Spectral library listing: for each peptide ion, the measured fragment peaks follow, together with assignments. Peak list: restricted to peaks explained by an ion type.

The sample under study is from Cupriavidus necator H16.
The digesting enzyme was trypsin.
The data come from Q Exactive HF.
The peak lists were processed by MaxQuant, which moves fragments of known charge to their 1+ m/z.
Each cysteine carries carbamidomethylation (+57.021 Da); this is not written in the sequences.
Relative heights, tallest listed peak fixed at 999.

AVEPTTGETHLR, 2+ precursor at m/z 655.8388
(102.056,204) immonium E | (143.118,999) a2 | (171.113,837) b2 | (175.119,210) y1 | (181.097,132) internal PT-18 | (199.107,109) internal PT | (282.143,70) b3-18 | (288.202,56) y2 |
(425.260,75) y3 | (526.313,70) y4 | (712.372,144) y6 | (813.416,232) y7 | (914.462,174) y8 | (1011.522,450) y9 | (1140.572,76) y10
Confidence: 0.99